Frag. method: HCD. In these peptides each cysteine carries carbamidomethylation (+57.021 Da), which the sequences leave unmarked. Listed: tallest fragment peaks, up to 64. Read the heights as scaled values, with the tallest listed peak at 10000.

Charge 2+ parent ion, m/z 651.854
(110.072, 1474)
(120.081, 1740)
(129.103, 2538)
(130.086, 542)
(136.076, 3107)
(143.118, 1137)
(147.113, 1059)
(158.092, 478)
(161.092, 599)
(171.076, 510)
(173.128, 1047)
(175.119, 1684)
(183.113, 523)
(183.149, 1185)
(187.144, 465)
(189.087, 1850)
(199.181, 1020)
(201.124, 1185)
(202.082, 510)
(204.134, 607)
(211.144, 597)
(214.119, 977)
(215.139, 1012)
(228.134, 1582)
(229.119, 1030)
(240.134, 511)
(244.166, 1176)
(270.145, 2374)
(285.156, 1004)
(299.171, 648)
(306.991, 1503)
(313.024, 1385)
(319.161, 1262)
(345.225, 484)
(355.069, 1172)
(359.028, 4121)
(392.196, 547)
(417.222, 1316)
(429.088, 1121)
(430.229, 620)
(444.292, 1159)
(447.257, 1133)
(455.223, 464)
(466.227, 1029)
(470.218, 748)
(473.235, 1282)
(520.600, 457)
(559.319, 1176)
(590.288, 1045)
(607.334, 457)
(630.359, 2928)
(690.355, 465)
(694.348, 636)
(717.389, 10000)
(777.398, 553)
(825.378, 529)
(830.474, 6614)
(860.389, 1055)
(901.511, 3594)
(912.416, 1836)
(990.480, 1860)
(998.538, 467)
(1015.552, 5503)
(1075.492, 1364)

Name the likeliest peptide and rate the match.
TSVNALSADVLGR
Confidence: 99%

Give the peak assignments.
  175.119 y1
  345.225 y3
  444.292 y4
  559.319 y5
  630.359 y6
  717.389 y7
  830.474 y8
  901.511 y9
  1015.552 y10
  189.087 b2
  473.235 b5
  158.092 y1-NH3
  171.076 b2-H2O
  270.145 b3-H2O
  455.223 b5-H2O
  161.092 a2
  173.128 internal LS-CO
  183.113 internal LS-H2O
  201.124 internal LS
  214.119 internal VN
  285.156 internal VNA
  299.171 internal NAL

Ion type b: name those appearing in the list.
b2 and b5.